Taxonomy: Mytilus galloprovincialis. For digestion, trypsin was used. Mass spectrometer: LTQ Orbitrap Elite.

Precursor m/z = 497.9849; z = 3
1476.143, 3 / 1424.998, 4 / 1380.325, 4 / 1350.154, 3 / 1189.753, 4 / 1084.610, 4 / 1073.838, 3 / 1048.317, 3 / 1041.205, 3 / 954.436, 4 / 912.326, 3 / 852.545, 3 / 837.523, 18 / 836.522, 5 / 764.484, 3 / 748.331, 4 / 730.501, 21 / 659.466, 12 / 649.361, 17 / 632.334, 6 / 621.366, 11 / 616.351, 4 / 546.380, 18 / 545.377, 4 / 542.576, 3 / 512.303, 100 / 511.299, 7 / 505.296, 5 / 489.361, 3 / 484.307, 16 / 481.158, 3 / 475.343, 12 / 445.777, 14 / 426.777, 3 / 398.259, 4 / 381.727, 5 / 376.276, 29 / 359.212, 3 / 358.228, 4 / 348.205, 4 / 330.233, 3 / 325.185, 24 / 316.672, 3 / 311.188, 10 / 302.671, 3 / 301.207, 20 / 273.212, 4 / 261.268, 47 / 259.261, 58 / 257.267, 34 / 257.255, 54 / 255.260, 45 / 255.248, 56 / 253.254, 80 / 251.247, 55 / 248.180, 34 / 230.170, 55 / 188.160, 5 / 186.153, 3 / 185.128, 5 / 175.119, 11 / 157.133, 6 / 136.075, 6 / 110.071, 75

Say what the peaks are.
376.276 [y(1)+]; 475.343 [y(2)+]; 546.380 [y(3)+]; 659.466 [y(4)+]; 330.233 [y(4)++]; 730.501 [y(5)+]; 301.207 [b(1)+]; 398.259 [b(2)+]; 512.303 [b(3)+]; 649.361 [b(4)+]; 325.185 [b(4)++]; 381.727 [b(5)++]; 632.334 [b(4)-NH3+]; 316.672 [b(4)-NH3++]; 273.212 [a(1)+]; 484.307 [a(3)+]; 621.366 [a(4)+]; 110.071 [immonium H]; 230.170 [whole tag]

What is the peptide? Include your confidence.
(tmt)-APNHLALAVK(tmt), near certain, 99%

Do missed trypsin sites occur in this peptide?
No missed cleavages.